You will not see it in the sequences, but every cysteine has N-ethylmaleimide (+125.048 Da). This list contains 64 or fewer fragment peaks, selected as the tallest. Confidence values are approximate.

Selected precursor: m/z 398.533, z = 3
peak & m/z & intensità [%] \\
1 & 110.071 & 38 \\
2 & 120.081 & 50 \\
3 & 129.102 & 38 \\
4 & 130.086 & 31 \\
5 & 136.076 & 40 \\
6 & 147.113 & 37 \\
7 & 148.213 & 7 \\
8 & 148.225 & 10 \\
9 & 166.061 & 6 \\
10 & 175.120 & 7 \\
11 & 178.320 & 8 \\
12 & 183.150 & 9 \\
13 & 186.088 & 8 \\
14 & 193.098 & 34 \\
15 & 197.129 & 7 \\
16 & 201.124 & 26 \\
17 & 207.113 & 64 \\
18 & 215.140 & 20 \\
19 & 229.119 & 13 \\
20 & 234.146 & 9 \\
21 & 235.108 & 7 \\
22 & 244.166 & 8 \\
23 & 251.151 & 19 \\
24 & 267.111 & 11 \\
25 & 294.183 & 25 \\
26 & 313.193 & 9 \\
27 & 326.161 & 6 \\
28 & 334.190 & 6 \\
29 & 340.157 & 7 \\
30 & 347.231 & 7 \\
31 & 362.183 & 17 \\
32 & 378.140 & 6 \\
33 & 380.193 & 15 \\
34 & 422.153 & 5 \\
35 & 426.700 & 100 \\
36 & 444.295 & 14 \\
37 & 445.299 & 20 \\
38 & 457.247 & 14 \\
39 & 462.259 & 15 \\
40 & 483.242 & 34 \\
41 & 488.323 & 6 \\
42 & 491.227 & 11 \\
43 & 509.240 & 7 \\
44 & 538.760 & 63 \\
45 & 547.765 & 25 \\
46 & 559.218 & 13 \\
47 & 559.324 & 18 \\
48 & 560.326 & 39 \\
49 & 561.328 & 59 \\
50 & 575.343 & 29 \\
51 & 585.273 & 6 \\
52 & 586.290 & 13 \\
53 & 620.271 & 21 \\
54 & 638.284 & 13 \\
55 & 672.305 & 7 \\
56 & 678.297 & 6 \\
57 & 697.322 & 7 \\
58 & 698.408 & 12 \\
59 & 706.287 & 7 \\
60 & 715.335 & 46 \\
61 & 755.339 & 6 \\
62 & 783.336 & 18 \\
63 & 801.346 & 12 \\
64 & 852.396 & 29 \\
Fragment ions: 147.113 (y1), 294.183 (y2), 457.247 (y3), 586.290 (y4), 715.335 (y5), 852.396 (y6), 426.700 (y6^2+), 483.242 (y7^2+), 547.765 (y8^2+), 229.119 (b2), 129.102 (y1-H2O), 130.086 (y1-NH3), 697.322 (y5-H2O), 538.760 (y8-H2O^2+), 201.124 (a2), 251.151 (int(LH)), 267.111 (int(HE)), 380.193 (int(Q[Deamidated]LH)), 509.240 (int(Q[Deamidated]LHE)), 559.218 (int(HEEY)), 110.071 (imm. H), 120.081 (imm. F), 136.076 (imm. Y)
Peptide candidates:
  VQ[Deamidated]LHEEYFK [near certain, 99%]
Explained intensity: 54%
Cleavages seen: 8 of 8
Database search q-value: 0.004
Measured neutral mass: 1192.577 Da
Order not shown by the fragments: none

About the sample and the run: Species listed for the study: Yarrowia lipolytica and Rhodotorula toruloides. Protein digestion was performed with trypsin. Fragmentation technique: HCD.